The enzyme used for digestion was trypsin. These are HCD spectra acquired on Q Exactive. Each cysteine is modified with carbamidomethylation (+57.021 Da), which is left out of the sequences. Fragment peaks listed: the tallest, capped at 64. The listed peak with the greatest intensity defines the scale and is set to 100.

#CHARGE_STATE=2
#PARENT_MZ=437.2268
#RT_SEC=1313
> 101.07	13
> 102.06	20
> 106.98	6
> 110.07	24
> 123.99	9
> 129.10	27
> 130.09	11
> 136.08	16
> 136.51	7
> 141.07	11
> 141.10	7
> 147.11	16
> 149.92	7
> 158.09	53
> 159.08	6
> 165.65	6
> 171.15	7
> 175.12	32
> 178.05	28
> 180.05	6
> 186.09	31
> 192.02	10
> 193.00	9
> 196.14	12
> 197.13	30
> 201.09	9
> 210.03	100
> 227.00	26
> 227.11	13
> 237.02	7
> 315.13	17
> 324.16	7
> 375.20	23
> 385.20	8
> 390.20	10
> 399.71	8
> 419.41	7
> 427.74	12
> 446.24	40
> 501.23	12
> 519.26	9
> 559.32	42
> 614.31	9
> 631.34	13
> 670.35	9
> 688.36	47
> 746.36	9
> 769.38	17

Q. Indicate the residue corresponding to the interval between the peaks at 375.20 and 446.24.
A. They sit 71.04 apart, and that matches alanine (A) (residue mass 71.04).

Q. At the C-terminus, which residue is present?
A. Arginine, written R.

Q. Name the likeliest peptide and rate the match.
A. QGELAEAR
Estimated confidence: highly likely, 95%
Other candidates: nothing close

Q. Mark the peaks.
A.
101.07: a1
102.06: imm. E
158.09: a2
175.12: y1
186.09: b2
315.13: b3
375.20: y3
446.24: y4
559.32: y5
670.35: y6-H2O
688.36: y6

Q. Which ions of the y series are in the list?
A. y1, y3, y4, y5 and y6.

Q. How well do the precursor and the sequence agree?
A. With a calculated m/z of 437.2249, the error comes to +4.4 ppm.

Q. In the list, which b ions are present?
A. b2 and b3.

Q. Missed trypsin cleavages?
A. There are none.